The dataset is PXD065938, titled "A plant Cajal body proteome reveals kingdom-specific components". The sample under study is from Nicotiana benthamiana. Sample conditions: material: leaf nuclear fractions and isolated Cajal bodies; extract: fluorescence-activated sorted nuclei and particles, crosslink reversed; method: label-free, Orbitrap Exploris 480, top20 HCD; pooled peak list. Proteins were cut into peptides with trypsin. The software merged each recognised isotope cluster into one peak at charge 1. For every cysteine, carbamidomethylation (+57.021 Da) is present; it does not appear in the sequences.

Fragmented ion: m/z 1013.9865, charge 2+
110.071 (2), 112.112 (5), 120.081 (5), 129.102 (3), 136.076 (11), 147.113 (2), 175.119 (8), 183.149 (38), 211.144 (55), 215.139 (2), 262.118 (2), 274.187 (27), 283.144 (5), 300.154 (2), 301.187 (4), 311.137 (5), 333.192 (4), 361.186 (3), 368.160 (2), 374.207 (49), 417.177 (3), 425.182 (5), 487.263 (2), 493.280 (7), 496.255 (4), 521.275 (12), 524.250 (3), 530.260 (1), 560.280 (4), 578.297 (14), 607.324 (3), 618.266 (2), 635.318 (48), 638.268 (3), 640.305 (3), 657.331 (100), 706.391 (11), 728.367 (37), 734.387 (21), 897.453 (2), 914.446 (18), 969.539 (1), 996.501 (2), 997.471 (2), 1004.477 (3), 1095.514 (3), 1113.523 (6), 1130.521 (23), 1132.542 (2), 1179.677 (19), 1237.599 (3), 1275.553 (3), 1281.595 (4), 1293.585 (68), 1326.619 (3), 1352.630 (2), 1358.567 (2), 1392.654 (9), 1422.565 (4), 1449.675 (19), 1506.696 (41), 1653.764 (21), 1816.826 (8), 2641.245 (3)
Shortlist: {"[Delta:H(2)C(2)]-ALYFGGVYDTWAPGGGDVR": 0.90}
Modifications: an acetaldehyde adduct on the N-terminus
Calculated mass: 2025.9585 Da
Precursor error: -0.0 ppm
Share of listed intensity explained: 89%
Backbone bonds with an ion: 13 of 18
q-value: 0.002
Measured neutral mass: 2025.958 Da
Residues the ladder does not order: A1-L2, D9-T10, G14-D17
Assigned peaks:
* 175.119 = y1
* 274.187 = y2
* 560.280 = y6
* 657.331 = y7
* 728.367 = y8
* 914.446 = y9
* 1130.521 = y11
* 1293.585 = y12
* 1392.654 = y13
* 1449.675 = y14
* 1506.696 = y15
* 1653.764 = y16
* 1816.826 = y17
* 211.144 = b2
* 374.207 = b3
* 521.275 = b4
* 578.297 = b5
* 635.318 = b6
* 734.387 = b7
* 897.453 = b8
* 1113.523 = b10
* 640.305 = y7-NH3
* 1095.514 = b10-H2O
* 1281.595 = b11-H2O
* 1352.630 = b12-H2O
* 183.149 = a2
* 493.280 = a4
* 607.324 = a6
* 706.391 = a7
* 262.118 = internal-FGG
* 283.144 = internal-YF-CO
* 311.137 = internal-YF
* 361.186 = internal-FGGV
* 368.160 = internal-YFG
* 425.182 = internal-YFGG
* 120.081 = immonium F
* 136.076 = immonium Y